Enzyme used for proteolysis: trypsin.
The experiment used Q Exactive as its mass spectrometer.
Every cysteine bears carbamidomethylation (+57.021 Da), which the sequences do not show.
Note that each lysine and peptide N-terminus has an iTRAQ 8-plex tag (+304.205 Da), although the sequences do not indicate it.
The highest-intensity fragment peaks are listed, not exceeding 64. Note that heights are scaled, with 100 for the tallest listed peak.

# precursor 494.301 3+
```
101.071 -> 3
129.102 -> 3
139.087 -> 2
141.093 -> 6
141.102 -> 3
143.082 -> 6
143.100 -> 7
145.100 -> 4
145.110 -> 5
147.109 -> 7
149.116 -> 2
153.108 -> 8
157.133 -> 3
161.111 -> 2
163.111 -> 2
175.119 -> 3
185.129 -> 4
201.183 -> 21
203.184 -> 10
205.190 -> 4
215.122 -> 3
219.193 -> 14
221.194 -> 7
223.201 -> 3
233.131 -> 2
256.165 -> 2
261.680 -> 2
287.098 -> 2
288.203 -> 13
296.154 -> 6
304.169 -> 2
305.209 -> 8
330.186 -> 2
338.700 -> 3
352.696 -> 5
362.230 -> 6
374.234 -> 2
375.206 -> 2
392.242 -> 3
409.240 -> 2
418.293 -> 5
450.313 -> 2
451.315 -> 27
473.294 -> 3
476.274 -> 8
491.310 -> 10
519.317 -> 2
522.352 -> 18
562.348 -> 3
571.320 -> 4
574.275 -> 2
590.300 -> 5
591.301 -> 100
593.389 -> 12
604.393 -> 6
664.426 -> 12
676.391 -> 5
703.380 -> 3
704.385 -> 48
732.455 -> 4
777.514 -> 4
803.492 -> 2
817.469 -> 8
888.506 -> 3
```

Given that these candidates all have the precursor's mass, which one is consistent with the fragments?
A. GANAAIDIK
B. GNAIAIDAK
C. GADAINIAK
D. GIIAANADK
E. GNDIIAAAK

Select E (GNDIIAAAK).

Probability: 0.99
Peak labels: 143.082 (int. AA), 157.133 (int. IA-CO), 185.129 (int. IA), 256.165 (int. IAA), 261.680 (y2++), 305.209 (intact tag), 362.230 (b1+), 451.315 (y1+), 476.274 (b2+), 522.352 (y2+), 574.275 (b3-NH3+), 591.301 (b3+), 593.389 (y3+), 664.426 (y4+), 676.391 (a4+), 704.385 (b4+), 777.514 (y5+), 817.469 (b5+), 888.506 (b6+)